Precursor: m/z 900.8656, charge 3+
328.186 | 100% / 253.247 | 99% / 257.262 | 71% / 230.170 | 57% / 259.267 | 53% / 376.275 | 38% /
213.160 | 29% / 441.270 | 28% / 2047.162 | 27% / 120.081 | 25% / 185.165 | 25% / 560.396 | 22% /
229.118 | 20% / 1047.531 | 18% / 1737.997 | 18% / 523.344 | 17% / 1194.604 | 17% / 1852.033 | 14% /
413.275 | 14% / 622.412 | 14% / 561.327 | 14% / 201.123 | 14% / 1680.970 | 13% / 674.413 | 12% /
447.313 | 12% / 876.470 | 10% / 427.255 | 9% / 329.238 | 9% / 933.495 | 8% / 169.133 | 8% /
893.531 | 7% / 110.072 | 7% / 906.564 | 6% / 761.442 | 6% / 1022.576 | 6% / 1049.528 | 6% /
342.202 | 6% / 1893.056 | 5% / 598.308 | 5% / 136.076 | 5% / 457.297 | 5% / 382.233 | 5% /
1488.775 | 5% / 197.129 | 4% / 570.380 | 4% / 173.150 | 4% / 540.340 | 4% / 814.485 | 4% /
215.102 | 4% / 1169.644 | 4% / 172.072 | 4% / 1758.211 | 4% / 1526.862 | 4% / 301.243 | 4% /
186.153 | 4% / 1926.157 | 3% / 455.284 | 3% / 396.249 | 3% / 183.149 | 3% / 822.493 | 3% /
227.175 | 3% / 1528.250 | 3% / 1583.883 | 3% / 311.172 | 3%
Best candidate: LVDLVIPVNGPGK[+229.1629]FEAFDLAK[+229.1629]
Assignment confidence: 0.99
Other candidates: -
Share of listed intensity explained: 45% | Backbone bonds with an ion: 14 of 20 | Order taken from the database: L1-V2, I6-V8, P11-K13, F17-D18
Peaks accounted for: y1 at 376.275, y2 at 447.313, y3 at 560.396, y5 at 822.493, y6 at 893.531, y7 at 1022.576, y8 at 1169.644, y11 at 1680.970, y12 at 1737.997, y13 at 1852.033, b2 at 213.160, b3 at 328.186, b4 at 441.270, b5 at 540.340, a2 at 185.165, a4 at 413.275, int(PVN) at 311.172, int(VDLV) at 427.255, imm F at 120.081, cleaved tag at 230.170

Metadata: Organism of origin: Lathyrus oleraceus subsp. oleraceus. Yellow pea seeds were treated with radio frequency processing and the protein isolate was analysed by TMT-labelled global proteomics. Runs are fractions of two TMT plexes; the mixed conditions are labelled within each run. Sample details: material: seed protein isolate. Enzyme: trypsin. The experiment used Q Exactive as its mass spectrometer.